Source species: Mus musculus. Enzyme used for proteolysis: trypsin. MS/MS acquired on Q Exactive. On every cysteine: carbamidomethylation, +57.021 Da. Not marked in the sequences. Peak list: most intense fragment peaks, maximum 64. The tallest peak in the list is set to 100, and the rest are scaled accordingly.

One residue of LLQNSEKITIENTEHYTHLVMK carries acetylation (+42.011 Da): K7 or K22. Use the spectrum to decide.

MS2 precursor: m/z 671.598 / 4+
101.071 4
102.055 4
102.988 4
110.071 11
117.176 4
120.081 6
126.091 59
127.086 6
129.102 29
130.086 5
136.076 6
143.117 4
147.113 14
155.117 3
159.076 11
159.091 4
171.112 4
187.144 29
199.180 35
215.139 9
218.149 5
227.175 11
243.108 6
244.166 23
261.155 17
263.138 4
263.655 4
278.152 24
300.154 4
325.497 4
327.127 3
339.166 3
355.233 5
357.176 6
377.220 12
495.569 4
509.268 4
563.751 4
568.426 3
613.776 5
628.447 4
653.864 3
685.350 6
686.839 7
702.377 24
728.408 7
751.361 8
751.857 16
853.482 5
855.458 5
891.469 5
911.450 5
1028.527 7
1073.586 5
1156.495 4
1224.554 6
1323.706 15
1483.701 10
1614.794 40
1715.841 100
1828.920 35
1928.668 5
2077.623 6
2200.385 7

The ions y13 at 1614.794, y14 at 1715.841 and y15 at 1828.920 fit K7 and not K22. With the modification at K7, the peptide reads LLQNSEK(+42.01)ITIENTEHYTHLVMK.

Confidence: 0.99
Identified fragments: y1 147.113 | y2 278.152 | y3 377.220 | y6 728.408 | y7 891.469 | y8 1028.527 | y11++ 686.839 | y12++ 751.361 | y13 1614.794 | y14 1715.841 | y15 1828.920 | b2 227.175 | b3 355.233 | b6 685.350 | b7 855.458 | y1-H2O 129.102 | y1-NH3 130.086 | y12-H2O 1483.701 | a2 199.180 | internal IT-CO 187.144 | internal IT 215.139 | internal QN 243.108 | internal EK(+42.01) 300.154 | internal IEN-H2O 339.166 | internal IEN 357.176 | imm Q 101.071 | imm E 102.055 | imm H 110.071 | imm K(ac)-NH3 126.091 | imm Y 136.076 | imm K(ac) 143.117